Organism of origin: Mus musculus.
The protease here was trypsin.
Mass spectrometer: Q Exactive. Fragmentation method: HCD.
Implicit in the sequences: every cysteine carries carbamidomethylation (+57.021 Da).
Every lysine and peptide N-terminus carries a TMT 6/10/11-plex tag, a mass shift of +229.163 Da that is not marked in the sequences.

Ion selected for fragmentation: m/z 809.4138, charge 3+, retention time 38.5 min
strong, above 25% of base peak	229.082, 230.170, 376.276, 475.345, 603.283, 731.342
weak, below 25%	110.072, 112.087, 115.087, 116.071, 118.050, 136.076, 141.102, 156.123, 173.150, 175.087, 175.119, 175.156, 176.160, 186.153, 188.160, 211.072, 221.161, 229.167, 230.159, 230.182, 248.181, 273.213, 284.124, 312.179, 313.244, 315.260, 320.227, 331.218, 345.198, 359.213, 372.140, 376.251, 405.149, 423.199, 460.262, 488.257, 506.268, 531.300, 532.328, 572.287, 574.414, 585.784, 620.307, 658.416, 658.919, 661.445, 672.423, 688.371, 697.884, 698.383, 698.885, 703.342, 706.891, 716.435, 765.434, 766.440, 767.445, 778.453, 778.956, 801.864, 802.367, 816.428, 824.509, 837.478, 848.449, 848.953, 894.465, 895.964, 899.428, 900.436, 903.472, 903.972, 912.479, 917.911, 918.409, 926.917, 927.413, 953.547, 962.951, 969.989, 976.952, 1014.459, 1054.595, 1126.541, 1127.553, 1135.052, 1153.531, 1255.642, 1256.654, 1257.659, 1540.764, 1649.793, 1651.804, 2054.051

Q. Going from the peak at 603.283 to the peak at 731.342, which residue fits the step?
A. The match is glutamine (Q): gap 128.059, residue mass 128.059.

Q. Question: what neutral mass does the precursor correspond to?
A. Using (m/z − 1.00728) × 3, the mass is 2425.220 Da.

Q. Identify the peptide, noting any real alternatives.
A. {"EEDQPADRW[+15.9949]TEYSVVK": "probable"}

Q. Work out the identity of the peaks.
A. 112.087 [Imm-R-NH3] | 136.076 [Imm-Y] | 230.170 [tag ion] | 284.124 [internal-PAD] | 331.218 [a1] | 359.213 [b1] | 376.276 [y1] | 460.262 [a2] | 475.345 [y2] | 488.257 [b2] | 574.414 [y3] | 585.784 [b8 2+] | 603.283 [b3] | 661.445 [y4] | 697.884 [y9-H2O 2+] | 698.383 [y9-NH3 2+] | 698.885 [y9-NH3 2+ M+1] | 703.342 [a4] | 706.891 [y9 2+] | 731.342 [b4] | 801.864 [b11 2+] | 824.509 [y5] | 848.449 [y12 2+] | 848.953 [y12 2+ M+1] | 899.428 [b6] | 903.472 [y13-H2O 2+] | 903.972 [y13-NH3 2+] | 912.479 [y13 2+] | 917.911 [b13-H2O 2+] | 926.917 [b13 2+] | 953.547 [y6] | 969.989 [y14 2+] | 1014.459 [b7] | 1054.595 [y7] | 1153.531 [b8-NH3]

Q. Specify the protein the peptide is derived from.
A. Titin (Ttn, A2ASS6), residues 20628 to 20643.

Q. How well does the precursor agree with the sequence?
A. Calculation gives m/z 809.4128, hence an error of +1.2 ppm.

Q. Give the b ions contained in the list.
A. b1, b2, b3, b4, b6, b7, b8, b11 and b13.

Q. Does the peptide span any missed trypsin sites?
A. 1, namely after R8.